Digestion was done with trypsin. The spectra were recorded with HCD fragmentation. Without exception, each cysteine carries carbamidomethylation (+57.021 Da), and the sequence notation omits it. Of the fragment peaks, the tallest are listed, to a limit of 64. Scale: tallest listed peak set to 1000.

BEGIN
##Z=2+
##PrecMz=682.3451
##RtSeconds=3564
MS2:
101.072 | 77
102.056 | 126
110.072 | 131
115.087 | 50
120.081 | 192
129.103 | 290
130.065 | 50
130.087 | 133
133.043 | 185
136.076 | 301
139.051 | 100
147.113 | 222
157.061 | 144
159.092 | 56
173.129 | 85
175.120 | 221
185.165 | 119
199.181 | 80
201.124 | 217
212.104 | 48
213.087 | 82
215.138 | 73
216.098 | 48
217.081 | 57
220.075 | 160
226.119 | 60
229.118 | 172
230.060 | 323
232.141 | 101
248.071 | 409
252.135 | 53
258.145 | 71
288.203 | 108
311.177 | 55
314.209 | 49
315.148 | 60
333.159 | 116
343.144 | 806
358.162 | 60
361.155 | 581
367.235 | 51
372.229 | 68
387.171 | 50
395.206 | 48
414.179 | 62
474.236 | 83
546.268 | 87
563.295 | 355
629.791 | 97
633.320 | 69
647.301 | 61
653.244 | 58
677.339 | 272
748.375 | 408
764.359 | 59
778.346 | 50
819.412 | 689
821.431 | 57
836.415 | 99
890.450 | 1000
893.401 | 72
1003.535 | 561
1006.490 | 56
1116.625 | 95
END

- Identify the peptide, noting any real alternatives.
  CSILAAANPAYGR - 0.99

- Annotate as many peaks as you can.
    133.043 a1
  136.076 Y immonium
  173.129 int. SI-CO
  175.120 y1
  201.124 int. SI
  212.104 int. NP
  220.075 a2
  230.060 b2-H2O
  232.141 y2
  248.071 b2
  314.209 int. SIL
  333.159 a3
  343.144 b3-H2O
  361.155 b3
  395.206 y3
  474.236 b4
  546.268 y5-NH3
  563.295 y5
  677.339 y6
  748.375 y7
  819.412 y8
  890.450 y9
  1003.535 y10
  1116.625 y11